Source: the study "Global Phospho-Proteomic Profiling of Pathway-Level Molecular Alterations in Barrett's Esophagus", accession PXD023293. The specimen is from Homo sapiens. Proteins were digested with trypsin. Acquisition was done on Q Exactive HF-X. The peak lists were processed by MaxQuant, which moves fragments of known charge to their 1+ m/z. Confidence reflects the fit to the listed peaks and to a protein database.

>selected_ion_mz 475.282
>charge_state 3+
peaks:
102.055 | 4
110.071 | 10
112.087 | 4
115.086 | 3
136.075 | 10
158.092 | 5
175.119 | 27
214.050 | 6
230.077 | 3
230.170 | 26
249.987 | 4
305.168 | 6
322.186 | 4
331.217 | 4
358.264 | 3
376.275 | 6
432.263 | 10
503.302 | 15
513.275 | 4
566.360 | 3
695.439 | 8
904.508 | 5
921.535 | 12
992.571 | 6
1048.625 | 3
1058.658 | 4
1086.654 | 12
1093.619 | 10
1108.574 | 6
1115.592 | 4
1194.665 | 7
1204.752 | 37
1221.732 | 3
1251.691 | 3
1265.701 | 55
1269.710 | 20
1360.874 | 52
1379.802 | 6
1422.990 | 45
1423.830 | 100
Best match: [TMT6plex]-TTAPEK[TMT6plex]YR
Assignment confidence: secure
Modified residues: a TMT 6/10/11-plex tag on the N-terminus and a TMT 6/10/11-plex tag on K6
Molecular formula: C58[13C]8H108N14[15N]2O18
Calculated monoisotopic mass: 1422.8237 Da
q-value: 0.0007
Protein: Motile sperm domain-containing protein 2 (MOSPD2, Q8NHP6)
Taxon: Homo sapiens
Observed mass: 1422.824 Da
Order not shown by the fragments: P4-E5
Peak labels:
- imm(E), 102.055
- imm(R-NH3), 112.087
- imm(Y), 136.075
- y1-NH3, 158.092
- y1, 175.119
- whole tag, 230.170
- b1, 331.217
- b2, 432.263
- b3, 503.302
- y3, 695.439
- y5-NH3, 904.508
- y5, 921.535
- y6, 992.571
- a6, 1058.658
- b6, 1086.654
- y7, 1093.619
- parent, 1423.830